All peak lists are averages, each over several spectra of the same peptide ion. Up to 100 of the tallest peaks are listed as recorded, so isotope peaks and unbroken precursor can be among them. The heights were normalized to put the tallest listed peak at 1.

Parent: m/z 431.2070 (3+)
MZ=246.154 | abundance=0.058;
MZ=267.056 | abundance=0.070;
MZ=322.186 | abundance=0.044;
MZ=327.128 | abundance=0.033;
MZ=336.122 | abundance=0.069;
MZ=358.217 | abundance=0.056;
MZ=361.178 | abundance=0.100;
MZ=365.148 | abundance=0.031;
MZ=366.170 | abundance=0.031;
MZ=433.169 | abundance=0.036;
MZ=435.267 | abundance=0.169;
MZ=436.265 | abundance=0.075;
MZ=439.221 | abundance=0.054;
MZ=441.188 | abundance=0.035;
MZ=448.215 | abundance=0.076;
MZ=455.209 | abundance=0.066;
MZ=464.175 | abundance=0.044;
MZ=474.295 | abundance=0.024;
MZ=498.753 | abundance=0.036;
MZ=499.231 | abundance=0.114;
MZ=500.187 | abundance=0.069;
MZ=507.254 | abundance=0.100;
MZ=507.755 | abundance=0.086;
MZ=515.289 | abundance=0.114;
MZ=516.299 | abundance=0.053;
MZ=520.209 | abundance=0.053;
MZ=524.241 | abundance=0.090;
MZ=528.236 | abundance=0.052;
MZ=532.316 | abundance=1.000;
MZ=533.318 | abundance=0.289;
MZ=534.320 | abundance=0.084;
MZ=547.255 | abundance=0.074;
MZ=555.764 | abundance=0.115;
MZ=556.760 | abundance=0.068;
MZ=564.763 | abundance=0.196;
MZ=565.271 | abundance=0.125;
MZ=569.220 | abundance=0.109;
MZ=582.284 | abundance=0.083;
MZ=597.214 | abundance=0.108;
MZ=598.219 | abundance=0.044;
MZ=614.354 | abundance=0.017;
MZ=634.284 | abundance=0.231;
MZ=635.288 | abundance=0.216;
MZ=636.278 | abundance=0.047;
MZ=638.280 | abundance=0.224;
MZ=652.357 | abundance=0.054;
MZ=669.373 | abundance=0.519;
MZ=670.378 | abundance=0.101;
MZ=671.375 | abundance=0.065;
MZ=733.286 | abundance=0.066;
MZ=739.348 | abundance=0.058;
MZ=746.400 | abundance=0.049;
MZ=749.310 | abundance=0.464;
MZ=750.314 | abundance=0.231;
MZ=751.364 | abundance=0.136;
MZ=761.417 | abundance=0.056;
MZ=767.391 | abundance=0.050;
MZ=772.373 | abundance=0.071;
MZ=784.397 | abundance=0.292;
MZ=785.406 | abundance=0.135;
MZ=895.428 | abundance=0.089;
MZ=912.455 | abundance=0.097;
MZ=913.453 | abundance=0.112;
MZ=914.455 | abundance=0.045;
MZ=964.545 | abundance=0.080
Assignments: 322.186 y2 +FR | 435.267 y3 +L | 532.316 y4 +P | 669.373 y5 +H | 784.397 y6 +D | 912.455 y7 +Q | 507.254 y8++ +T | 564.763 y9++ +D | 515.289 y4-NH3 | 895.428 y7-NH3 | 448.215 y7-NH3++ | 555.764 y9-H2O++ | 436.265 y3 iso1 | 507.755 y8++ iso1 | 516.299 y4-NH3 iso1 | 533.318 y4 iso1 | 534.320 y4 iso2 | 565.271 y9++ iso1 | 670.378 y5 iso1 | 671.375 y5 iso2 | 785.406 y6 iso1 | 913.453 y7 iso1 | 914.455 y7 iso2
Leading candidate: YDTQDHPLFR, confident
Monoisotopic mass: 1290.5993 Da
Residues the ladder does not order: F9-R10

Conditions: The sample under study is from Zea mays. Fragmentation method: CID.